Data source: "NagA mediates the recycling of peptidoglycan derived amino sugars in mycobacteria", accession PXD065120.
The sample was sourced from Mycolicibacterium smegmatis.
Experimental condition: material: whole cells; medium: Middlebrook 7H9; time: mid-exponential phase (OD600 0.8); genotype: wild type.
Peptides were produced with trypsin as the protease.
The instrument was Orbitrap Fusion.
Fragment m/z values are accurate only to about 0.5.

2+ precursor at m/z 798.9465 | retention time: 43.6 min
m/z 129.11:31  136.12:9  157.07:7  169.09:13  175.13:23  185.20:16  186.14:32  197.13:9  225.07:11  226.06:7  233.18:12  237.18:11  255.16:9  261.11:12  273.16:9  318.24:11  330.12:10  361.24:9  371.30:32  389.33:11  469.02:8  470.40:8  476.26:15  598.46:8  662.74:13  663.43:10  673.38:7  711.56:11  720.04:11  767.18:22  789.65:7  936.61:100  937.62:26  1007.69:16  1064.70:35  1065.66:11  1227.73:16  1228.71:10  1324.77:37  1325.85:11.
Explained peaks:
* 136.12 = imm(Y)
* 157.07 = y1-H2O
* 169.09 = b2-NH3
* 175.13 = y1
* 186.14 = b2
* 255.16 = b3-H2O
* 273.16 = b3
* 371.30 = y3
* 469.02 = y8 2+
* 470.40 = y4
* 598.46 = y5
* 711.56 = y6
* 936.61 = y8
* 937.62 = y8 isotope
* 1007.69 = y9
* 1064.70 = y10
* 1065.66 = y10 isotope
* 1227.73 = y11
* 1228.71 = y11 isotope
* 1324.77 = y12
* 1325.85 = y12 isotope
Plausible peptides:
1. GKSPYGAPQLQVPVR - high
Mods: none
Chemical formula: C72H117N21O20
Cleavages seen: 11 of 14
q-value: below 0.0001
Organism: Mycolicibacterium smegmatis
Measured neutral mass: 1595.878 Da